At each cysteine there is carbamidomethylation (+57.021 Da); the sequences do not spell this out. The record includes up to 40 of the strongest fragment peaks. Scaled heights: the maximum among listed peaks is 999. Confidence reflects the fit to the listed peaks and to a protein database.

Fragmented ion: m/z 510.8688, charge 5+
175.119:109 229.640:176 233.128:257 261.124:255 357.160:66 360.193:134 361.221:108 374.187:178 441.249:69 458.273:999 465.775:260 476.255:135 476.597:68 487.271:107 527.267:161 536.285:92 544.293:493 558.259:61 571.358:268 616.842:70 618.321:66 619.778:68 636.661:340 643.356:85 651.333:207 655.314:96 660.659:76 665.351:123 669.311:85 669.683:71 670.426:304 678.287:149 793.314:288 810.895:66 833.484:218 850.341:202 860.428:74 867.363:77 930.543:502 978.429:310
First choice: KMNLGVGAYRDDN(+0.98)GKPYVLPSVR
Confidence in the match: good, 85%
Molecular formula: C112H180N32O34S; Monoisotopic mass: 2549.3060 Da; Mass error: +0.6 ppm; Intensity explained: 71%; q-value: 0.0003; Source protein: Aspartate aminotransferase, mitochondrial (Got2, P05202); Order not fixed by the main ion series: K1-N3, G7-K15, S21-V22
Identified fragments: 175.119 [y1 +R], 361.221 [y3 +SV], 458.273 [y4 +P], 229.640 [y4^2], 571.358 [y5 +L], 670.426 [y6 +V], 833.484 [y7 +Y], 930.543 [y8 +P], 465.775 [y8^2], 636.661 [y17^3], 669.683 [y18^3 +V], 374.187 [b3 +KMN], 487.271 [b4 +L], 544.293 [b5 +G], 643.356 [b6 +V], 810.895 [b15^2], 660.659 [b18^3 +PYV], 441.249 [y4-17], 357.160 [b3-17], 527.267 [b5-17], 233.128 [internal-PY-28], 261.124 [internal-PY], 360.193 [internal-PYV]

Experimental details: In terms of species, the sample is from Mus musculus. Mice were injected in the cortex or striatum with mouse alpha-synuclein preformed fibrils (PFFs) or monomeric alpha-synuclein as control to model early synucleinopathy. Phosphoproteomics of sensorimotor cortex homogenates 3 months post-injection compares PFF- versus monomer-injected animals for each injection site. Protein cleavage by trypsin. Acquisition details: instrument Orbitrap Fusion Lumos, fragmentation HCD.